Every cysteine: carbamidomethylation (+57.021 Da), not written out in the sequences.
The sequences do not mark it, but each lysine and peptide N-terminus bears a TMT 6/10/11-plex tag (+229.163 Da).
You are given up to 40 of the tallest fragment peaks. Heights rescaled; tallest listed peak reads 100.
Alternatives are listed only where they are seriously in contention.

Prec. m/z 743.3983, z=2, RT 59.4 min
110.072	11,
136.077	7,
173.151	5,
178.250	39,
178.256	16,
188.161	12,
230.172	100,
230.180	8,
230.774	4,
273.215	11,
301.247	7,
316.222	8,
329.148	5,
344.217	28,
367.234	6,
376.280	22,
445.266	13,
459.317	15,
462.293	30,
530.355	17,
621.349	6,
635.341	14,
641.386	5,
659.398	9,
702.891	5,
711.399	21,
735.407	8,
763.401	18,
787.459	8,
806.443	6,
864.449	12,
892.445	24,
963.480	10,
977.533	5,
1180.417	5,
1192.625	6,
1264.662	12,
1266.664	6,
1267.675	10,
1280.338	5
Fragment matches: 376.280 y1+; 344.217 b1+; 445.266 b2+; 635.341 b3+; 763.401 b4+; 892.445 b5+; 963.480 b6+; 459.317 y2-CH4SO+; 530.355 y3-CH4SO+; 659.398 y4-CH4SO+; 787.459 y5-CH4SO+; 977.533 y6-CH4SO+; 316.222 a1+; 735.407 a4+; 864.449 a5+; 711.399 p-CH4SO++; 329.148 int(QEA); 230.172 tag ion
Plausible peptides:
1. NTW[Trp->Kynurenin]QEAM[Oxidation]K, fairly confident, 90%
Monoisotopic mass: 1484.7699 Da | Mass error: +8.2 ppm | Bond coverage: 7 of 7 | Protein match: Flagellar secretion chaperone FliS (Dhaf_4165, B8FTT1) | Position in protein: 113-120 | Protein's organism: Desulfitobacterium hafniense | Precursor neutral mass: 1484.782 Da | Order not fixed by the main ion series: none

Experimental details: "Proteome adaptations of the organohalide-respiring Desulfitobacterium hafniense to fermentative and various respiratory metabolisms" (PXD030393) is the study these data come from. The sample comes from Desulfitobacterium hafniense DCB-2. Proteins were subjected to digestion with trypsin. How were the spectra acquired? On Orbitrap Fusion Lumos, using HCD.